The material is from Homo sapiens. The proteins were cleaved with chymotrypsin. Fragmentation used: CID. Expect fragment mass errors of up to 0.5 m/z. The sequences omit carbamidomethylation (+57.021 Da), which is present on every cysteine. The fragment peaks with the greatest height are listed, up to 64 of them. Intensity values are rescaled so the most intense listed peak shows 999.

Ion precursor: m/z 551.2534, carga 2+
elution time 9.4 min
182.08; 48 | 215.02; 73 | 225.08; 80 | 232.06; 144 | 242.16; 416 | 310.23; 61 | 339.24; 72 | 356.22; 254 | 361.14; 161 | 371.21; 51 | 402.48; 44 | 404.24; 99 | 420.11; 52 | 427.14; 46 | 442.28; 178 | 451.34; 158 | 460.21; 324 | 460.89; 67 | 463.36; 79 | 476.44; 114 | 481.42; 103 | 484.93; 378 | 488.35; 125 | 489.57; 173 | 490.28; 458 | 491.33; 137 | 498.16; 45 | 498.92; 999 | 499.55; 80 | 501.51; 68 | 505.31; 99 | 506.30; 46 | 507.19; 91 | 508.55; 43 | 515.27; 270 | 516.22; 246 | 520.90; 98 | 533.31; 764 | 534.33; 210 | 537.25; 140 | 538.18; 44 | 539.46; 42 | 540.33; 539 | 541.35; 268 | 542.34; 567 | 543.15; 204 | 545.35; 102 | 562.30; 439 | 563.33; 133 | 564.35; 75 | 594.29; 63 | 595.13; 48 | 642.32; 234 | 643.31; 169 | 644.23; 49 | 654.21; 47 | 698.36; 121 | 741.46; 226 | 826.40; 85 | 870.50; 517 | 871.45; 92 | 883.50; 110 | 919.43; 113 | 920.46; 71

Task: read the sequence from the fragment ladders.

The precursor m/z of 551.2534 at charge 2+ translates to a neutral mass of 1100.492 Da.

Starting from water plus a proton (19.018), the y series reads from the C-terminus:
y ion 404.24: +385.22 = an unresolved gap
y ion 541.35: +137.11 = H
y ion 642.32: +100.97 = T
y ion 741.46: +99.14 = V
y ion 870.50: +129.04 = E
Delta (MH+ - last y): 231.00 = a gap (could be A + C(+57.02), in either order)

Stepping through the b ions from the N-terminus, beginning from a proton (1.007):
b2 232.06: +231.05 = a gap (could be A + C(+57.02), in either order)
b3 361.14: +129.08 = E
b4 460.21: +99.07 = V
b6 698.36: +238.15 = a gap (could be H + T, in either order)
b7 826.40: +128.04 = K/Q
b8 883.50: +57.10 = G
(MH+ - H2O) less the final b ion: 199.99 = a gap (could be A + E, or L/I + S, or T + V, in either order)

Reading, N- to C-terminus: [231.05]EVTH(K/Q)G[199.99] (unresolved stretches are given as masses).

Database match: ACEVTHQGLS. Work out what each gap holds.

AC(cam) weighs 231.068, for the gap of 231.05.
LS weighs 200.116, for the gap of 199.99.
Its calculated mass is 1100.492 Da, and the precursor gives 1100.492.

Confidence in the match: confident, 99%
Labelled peaks:
232.06: b2
361.14: b3
371.21: y7(2+)
404.24: y4
442.28: b4-H2O or b8(2+)
460.21: b4
498.92: b9(2+)
541.35: y5
542.34: prec-H2O(2+)
642.32: y6
698.36: b6
741.46: y7
826.40: b7
870.50: y8
871.45: y8+i
883.50: b8